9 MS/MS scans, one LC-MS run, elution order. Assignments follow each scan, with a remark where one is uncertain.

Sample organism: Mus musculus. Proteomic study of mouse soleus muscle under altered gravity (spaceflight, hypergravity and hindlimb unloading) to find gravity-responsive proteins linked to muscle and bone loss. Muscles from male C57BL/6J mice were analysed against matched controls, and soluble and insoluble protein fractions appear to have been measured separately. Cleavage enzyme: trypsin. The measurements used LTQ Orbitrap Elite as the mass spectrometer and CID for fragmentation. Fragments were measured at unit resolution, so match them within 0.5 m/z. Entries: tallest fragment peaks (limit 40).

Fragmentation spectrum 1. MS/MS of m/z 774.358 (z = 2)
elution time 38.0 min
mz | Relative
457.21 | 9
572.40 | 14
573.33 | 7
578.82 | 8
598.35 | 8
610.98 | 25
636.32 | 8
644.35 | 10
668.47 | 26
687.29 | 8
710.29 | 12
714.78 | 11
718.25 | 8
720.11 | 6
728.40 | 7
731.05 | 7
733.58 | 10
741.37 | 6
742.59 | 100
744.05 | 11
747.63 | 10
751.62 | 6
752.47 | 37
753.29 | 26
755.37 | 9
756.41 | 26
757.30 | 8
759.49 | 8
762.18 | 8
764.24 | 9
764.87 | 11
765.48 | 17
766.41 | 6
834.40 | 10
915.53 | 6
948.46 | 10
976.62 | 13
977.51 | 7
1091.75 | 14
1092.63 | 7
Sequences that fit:
1. LVDSK[Carbamidomethyl]NFDDYM[Oxidation]K: 65%
Observed mass: 1546.701 Da
Fragment ions: {"y3": 457.21, "y4": 572.40, "y9++": 610.98, "y10++": 668.47, "y5": 687.29, "y11++": 718.25, "precursor-H2O++": 765.48, "y6": 834.40, "y7": 948.46, "b8": 976.62, "b8 isotope": 977.51, "b9": 1091.75, "b9 isotope": 1092.63}

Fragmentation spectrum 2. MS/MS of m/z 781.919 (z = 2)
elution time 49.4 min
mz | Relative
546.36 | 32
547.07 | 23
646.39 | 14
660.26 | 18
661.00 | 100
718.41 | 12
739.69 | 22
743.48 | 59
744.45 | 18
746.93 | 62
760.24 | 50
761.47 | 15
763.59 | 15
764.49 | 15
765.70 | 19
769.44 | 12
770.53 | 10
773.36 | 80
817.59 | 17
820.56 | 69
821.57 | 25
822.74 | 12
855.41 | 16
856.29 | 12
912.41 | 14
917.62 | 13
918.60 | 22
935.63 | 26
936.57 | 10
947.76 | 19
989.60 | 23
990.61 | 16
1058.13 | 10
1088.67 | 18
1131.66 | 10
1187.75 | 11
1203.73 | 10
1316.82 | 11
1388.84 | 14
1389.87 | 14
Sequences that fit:
1. [Carbamidomethyl]-ATIERDGYAQILR: 40%
Observed mass: 1561.823 Da
Fragment ions: {"y9++": 546.36, "b6": 743.48, "b6 isotope": 744.45, "y6": 763.59, "precursor-H2O++": 773.36, "y7": 820.56, "y7 isotope": 821.57, "y8-H2O": 917.62, "y8-NH3": 918.60, "y8": 935.63, "y8 isotope": 936.57, "y10-NH3": 1203.73, "y11-NH3": 1316.82, "b12": 1388.84, "b12 isotope": 1389.87}

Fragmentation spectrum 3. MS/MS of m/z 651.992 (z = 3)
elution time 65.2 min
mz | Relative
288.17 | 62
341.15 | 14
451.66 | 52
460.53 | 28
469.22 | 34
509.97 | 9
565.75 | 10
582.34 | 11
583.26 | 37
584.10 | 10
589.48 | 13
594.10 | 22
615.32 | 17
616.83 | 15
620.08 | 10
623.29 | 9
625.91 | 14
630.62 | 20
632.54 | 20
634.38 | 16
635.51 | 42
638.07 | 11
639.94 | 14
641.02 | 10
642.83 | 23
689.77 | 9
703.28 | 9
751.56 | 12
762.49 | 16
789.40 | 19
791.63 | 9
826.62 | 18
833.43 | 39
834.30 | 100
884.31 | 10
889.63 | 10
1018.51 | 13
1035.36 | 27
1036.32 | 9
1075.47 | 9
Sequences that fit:
1. SSKELEDMN[Deamidated]QKLFDLR: 90%
2. SSKELEDMNQ[Deamidated]KLFDLR: 5%
Molecular formula: C83H136N22O30S; Species: Mus musculus; Observed mass: 1952.954 Da
Fragment ions, taking the likeliest candidate: {"y2": 288.17, "b8-H2O++": 451.66, "y7++ or b8++": 460.53, "b12+++": 469.22, "b10++": 582.34, "y9++": 583.26, "y14+++ or b15+++": 594.10, "y15+++": 623.29, "b12++": 703.28, "b7": 789.40, "y6": 791.63, "y13++": 826.62, "b14++": 834.30, "b9": 1035.36, "b9 isotope": 1036.32}

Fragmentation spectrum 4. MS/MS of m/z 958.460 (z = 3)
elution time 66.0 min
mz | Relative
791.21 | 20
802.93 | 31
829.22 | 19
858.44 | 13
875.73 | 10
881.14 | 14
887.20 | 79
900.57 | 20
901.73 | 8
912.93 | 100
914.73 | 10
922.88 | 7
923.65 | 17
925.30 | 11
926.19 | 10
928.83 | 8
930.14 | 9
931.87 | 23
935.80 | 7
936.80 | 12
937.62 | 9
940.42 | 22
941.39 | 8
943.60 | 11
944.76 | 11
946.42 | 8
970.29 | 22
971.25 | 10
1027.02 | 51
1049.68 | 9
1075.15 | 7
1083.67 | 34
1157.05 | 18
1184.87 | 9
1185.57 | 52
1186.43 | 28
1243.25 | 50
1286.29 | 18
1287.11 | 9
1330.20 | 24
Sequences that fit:
1. VDSSNGFLIDGYPREVKQ[Deamidated]GEEFEQK at M+1: 15%
2. VDSSNGFLIDGYPREVKQGEEFEQ[Deamidated]K at M+1: 10%
Observed mass: 2872.358 Da (M+1 peak)
Fragment ions, taking the likeliest candidate: {"y13++": 802.93, "b16++ or y14-H2O++": 875.73, "y23+++": 887.20, "y15++": 912.93, "y24+++": 925.30, "y17++": 1027.02, "y18++": 1083.67, "y19++": 1157.05, "y20++": 1185.57, "y22++": 1286.29}

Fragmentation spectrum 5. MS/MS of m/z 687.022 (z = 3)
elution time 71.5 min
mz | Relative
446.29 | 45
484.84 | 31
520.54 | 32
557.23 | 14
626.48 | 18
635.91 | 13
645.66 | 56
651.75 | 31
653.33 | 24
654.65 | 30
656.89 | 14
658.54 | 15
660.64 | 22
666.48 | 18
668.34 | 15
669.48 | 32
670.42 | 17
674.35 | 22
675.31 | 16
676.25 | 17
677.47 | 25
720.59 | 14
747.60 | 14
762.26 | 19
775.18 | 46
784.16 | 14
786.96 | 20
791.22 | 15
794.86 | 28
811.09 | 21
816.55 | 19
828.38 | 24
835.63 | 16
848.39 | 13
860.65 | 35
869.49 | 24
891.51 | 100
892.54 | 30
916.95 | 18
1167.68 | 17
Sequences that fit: none found
Observed mass: 2058.044 Da

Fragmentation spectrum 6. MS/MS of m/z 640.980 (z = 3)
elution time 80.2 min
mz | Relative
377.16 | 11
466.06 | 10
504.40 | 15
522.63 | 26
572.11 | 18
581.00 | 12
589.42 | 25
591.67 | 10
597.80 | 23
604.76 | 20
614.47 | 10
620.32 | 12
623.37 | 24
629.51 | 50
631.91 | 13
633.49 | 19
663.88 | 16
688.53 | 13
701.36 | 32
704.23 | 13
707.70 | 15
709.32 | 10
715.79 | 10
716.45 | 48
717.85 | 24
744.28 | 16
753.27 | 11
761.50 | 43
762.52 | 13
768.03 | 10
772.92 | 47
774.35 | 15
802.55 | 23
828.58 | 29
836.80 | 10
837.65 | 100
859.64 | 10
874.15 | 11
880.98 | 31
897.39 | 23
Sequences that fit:
1. C[Carbamidomethyl]SELEEELKN[Deamidated]VTNNLK: 80%
Observed mass: 1919.918 Da
Fragment ions: {"b3": 377.16, "y5": 589.42, "y6": 688.53, "y12++": 716.45, "y13++": 772.92, "b13++": 774.35, "y14++": 837.65, "y15++": 880.98}

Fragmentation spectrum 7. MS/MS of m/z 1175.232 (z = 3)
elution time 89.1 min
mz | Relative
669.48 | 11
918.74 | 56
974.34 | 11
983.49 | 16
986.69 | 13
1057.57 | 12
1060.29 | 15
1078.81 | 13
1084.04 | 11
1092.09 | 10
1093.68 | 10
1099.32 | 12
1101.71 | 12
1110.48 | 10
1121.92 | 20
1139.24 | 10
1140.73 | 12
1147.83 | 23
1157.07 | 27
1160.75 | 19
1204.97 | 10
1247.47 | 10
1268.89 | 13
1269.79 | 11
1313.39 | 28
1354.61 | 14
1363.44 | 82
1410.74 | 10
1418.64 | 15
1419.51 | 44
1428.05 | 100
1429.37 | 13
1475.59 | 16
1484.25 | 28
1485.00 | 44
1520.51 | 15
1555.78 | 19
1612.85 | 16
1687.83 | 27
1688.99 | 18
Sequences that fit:
1. NLADAAIETNTEDSLEPELEN[Deamidated]YKC[Carbamidomethyl]EVVAGSLK: 40%
2. NLADAAIETNTEDSLEPELENYKC[Carbamidomethyl]EVVAGSLK at M+1: 30%
3. NLADAAIETN[Deamidated]TEDSLEPELENYKC[Carbamidomethyl]EVVAGSLK: 10%
Observed mass: 3522.674 Da
Fragment ions, taking the likeliest candidate: {"b7": 669.48, "y16++": 918.74, "y17++": 983.49, "b20++": 1078.81, "y23++": 1313.39, "y24-H2O++": 1354.61, "y24++": 1363.44, "y25-H2O++ or y25-NH3++": 1419.51, "y25++": 1428.05, "y26++": 1485.00, "y27++": 1520.51, "y28++": 1555.78, "b16": 1687.83, "b16 isotope": 1688.99}

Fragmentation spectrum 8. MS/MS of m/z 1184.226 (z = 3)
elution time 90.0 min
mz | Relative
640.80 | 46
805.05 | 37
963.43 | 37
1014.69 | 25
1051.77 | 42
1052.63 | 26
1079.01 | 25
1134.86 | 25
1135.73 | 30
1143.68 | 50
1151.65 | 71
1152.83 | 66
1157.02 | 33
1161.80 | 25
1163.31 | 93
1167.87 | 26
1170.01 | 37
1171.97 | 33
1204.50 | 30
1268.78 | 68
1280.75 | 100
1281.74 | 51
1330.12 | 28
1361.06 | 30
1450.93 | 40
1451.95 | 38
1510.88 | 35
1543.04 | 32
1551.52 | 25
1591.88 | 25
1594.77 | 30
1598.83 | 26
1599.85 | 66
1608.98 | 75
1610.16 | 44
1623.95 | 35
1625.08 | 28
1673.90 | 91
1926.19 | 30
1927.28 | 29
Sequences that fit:
1. PAQEDSSSHHRNVYSGMNESTLSYVRQLEAR at M+2: 25%
Observed mass: 3549.656 Da (M+2 peak)
Fragment ions: {"b14++": 805.05, "y28-H2O+++": 1079.01, "y30+++": 1151.65, "a11": 1204.50, "y13": 1551.52, "b14-NH3": 1591.88}

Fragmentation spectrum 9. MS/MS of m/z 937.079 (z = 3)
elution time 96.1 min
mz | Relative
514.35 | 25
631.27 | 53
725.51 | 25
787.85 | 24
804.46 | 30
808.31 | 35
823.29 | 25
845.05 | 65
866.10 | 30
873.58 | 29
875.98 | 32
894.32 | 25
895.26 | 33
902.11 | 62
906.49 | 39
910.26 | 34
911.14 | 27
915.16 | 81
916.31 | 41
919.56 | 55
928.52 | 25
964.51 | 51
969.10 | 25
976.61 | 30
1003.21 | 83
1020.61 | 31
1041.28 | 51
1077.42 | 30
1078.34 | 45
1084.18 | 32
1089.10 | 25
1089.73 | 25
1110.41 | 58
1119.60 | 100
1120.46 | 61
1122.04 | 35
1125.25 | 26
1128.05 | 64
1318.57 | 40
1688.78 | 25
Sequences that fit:
1. MLLEEIKAN[Deamidated]LSSDEDGSSDDEPDGGGK: 50%
Observed mass: 2808.215 Da
Fragment ions: {"b14++": 787.85, "b8": 928.52, "y10 or y20++": 976.61, "y21++": 1041.28}